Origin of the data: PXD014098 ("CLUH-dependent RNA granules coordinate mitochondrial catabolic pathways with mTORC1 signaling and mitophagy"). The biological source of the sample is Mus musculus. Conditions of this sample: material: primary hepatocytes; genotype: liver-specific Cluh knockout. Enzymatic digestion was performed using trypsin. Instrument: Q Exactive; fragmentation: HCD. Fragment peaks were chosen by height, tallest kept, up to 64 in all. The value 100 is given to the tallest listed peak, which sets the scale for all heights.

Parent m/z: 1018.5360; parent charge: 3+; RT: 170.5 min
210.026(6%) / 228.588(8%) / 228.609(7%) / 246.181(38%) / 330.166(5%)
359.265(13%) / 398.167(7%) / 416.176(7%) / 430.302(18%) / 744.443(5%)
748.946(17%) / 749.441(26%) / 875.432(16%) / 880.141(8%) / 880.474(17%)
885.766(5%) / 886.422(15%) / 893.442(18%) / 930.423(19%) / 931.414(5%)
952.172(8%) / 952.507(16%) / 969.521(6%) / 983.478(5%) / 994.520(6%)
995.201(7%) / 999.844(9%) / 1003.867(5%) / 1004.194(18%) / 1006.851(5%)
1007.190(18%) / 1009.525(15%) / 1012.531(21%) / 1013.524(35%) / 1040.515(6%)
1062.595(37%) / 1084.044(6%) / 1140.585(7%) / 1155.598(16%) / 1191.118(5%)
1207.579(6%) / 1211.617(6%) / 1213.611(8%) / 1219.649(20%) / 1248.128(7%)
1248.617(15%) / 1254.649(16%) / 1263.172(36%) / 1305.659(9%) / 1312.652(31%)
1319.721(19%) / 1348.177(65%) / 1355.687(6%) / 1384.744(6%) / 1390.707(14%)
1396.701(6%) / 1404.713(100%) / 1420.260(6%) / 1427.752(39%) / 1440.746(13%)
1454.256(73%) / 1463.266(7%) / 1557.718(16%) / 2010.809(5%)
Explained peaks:
y2: 246.181
y3: 359.265
y4: 430.302
y13++: 748.946
y19++: 1062.595
y23++: 1219.649
y24++: 1263.172
y25++: 1319.721
y27++: 1427.752
y27+++: 952.172
b4: 416.176
b10: 930.423
b16: 1557.718
b22++: 1155.598
b23++: 1191.118
b24++: 1248.128
b25++: 1312.652
b26++: 1348.177
b27++: 1404.713
b28++: 1454.256
y9-NH3: 969.521
y24-NH3++: 1254.649
b4-H2O: 398.167
precursor-H2O+++: 1012.531
internal-SEL: 330.166
y13++ isotope: 749.441
y27+++ isotope: 952.507
Top candidate: AQSELSGAADEAARAEIQIRIEANEALVK
How sure: fairly high
Molecular formula: C128H217N39O47 | Monoisotopic mass: 3052.5789 Da | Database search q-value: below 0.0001 | Protein's organism: Mus musculus | Residues the ladder does not order: A1-Q2, S3-E4, G7-D10, E11-E16, I17-E22